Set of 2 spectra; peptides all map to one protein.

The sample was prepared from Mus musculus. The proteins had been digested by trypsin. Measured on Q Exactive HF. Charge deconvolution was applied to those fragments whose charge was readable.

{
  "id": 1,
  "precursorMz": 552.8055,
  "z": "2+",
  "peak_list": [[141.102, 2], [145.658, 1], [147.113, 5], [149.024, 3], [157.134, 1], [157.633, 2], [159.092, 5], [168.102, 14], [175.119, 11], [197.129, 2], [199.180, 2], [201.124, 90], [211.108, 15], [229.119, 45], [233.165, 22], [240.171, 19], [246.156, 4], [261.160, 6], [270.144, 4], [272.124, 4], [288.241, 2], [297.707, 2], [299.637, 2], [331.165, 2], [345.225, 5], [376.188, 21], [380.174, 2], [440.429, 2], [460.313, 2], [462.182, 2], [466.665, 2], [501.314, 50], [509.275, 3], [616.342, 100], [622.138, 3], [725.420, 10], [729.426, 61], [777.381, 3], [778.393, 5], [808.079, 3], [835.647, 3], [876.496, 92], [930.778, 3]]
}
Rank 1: DIFIDGVVAR, probability 99%
Explained peaks:
  175.12 y1
  246.16 y2
  345.23 y3
  501.31 y5
  616.34 y6
  729.43 y7
  876.50 y8
  229.12 b2
  376.19 b3
  211.11 b2-H2O
  201.12 a2
  233.17 internal IF-CO
  261.16 internal IF
  272.12 internal DGV

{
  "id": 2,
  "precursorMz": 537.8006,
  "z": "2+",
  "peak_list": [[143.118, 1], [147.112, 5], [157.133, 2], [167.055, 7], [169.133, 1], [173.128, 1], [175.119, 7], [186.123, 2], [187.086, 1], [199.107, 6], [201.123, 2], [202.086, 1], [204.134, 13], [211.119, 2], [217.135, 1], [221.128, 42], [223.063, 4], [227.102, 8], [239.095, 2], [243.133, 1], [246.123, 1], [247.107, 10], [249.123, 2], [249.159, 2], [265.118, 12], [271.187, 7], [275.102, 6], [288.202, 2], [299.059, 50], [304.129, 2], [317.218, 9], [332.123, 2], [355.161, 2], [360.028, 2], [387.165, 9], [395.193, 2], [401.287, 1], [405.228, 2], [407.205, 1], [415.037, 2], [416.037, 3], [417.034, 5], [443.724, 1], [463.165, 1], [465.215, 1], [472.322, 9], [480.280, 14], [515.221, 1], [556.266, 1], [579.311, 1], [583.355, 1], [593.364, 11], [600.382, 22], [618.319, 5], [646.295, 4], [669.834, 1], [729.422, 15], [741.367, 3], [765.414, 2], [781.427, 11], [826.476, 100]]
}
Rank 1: TFPEQALLR, probability 99%
Explained peaks:
  175.12 y1
  288.20 y2
  401.29 y3
  472.32 y4
  600.38 y5
  729.42 y6
  826.48 y7
  249.12 b2
  583.36 y5-NH3
  405.23 y7-NH3^2+
  221.13 a2
  199.11 internal PE-CO
  227.10 internal PE
  355.16 internal PEQ

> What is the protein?
DIS3-like exonuclease 2 (Dis3l2, Q8CI75).

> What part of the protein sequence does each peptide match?
DIFIDGVVAR (93-102), TFPEQALLR (598-606).

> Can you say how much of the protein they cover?
19 out of 870 residues (2%).